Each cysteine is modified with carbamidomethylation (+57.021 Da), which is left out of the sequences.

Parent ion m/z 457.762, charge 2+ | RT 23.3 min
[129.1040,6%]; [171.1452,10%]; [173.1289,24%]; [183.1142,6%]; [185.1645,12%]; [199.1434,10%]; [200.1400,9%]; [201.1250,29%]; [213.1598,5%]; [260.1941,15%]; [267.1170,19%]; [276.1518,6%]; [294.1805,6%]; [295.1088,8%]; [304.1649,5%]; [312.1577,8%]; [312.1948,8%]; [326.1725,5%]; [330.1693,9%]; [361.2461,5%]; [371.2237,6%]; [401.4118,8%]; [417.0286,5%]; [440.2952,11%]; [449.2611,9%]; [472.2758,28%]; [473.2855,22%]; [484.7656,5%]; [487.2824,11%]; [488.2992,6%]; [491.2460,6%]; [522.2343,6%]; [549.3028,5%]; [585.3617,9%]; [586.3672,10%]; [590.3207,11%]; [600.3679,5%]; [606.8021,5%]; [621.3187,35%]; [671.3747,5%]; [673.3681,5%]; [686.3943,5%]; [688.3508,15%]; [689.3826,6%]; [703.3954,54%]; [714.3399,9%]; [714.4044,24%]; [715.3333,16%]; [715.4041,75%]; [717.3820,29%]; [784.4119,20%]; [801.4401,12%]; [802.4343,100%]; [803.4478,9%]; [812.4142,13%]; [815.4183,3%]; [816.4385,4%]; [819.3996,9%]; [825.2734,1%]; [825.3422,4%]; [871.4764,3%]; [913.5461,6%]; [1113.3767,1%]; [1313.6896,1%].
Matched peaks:
y2 +EK: 276.1518
y4 +PV: 472.2758
y5 +L: 585.3617
y6 +E: 714.4044
y7 +S: 801.4401
b2 +LS: 201.1250
b3 +E: 330.1693
y1-18: 129.1040
y7-17: 784.4119
b2-18: 183.1142
b3-18: 312.1577
a2: 173.1289
PVE internal: 326.1725
Match: LSELPVEK, probability 0.99
Mods: none
Elemental formula: C41H71N9O14
Monoisotopic mass: 913.5120 Da
Share of listed intensity explained: 22%
From protein: isoleucine--tRNA ligase (CEY00_Acc00271, A0A2R6S0Q5)
Protein positions: 265-272
Observed mass: 913.509 Da
Order not shown by the fragments: P5-V6, E7-K8

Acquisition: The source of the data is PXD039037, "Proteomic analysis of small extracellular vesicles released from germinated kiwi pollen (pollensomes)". Derived from Actinidia chinensis. Sample details: material: extracellular vesicles from pollen; treatment: germinated pollen; medium: germination medium (10% sucrose, boric acid, calcium nitrate). Proteins were proteolysed with trypsin. What were the spectra measured on? TripleTOF 6600.